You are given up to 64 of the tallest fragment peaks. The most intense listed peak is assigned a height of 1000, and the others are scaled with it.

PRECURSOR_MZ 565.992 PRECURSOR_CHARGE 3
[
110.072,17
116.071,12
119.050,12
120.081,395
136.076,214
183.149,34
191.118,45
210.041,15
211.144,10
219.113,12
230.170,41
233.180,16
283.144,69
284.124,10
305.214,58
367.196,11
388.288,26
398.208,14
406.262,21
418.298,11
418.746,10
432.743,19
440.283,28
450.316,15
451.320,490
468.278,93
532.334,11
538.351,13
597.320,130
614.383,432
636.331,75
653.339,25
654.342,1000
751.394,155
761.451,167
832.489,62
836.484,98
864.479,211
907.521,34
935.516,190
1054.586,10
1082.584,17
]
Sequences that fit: {"[TMTpro]-YEGPLAFYK[TMTpro]": 0.99}
Modifications: a TMTpro tag on the N-terminus and a TMTpro tag on K9 | Chemical formula: C70[13C]14H124N12[15N]4O20 | Theoretical neutral mass: 1694.9529 Da | Share of listed intensity explained: 92% | From protein: Citrate transport protein (SLC25A1, A0A9F3QUP3) | Position in protein: 262-270 | Species: Python bivittatus | Neutral mass: 1694.954 Da | Order not fixed by the main ion series: none
Peak identities: 120.08 is F immonium, 136.08 is Y immonium, 183.15 is int. PL-CO, 191.12 is int. AF-CO, 211.14 is int. PL, 219.11 is int. AF, 284.12 is int. EGP, 305.21 is tag ion, 440.28 is a(1), 451.32 is y(1), 468.28 is b(1), 597.32 is b(2), 614.38 is y(2), 636.33 is b(3)-H2O, 654.34 is b(3), 751.39 is b(4), 761.45 is y(3), 832.49 is y(4), 836.48 is a(5), 864.48 is b(5), 907.52 is a(6), 935.52 is b(6), 1054.59 is a(7), 1082.58 is b(7)

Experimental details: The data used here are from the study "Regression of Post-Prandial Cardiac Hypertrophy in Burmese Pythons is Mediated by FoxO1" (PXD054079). In terms of species, the sample is from Python bivittatus. Experimental condition: material: heart ventricle tissue; mixed: pooled feeding timepoints (TMT multiplex). The protein sample was treated with trypsin for digestion. Spectra from Q Exactive HF-X. The peak lists were processed by MaxQuant, which moves fragments of known charge to their 1+ m/z.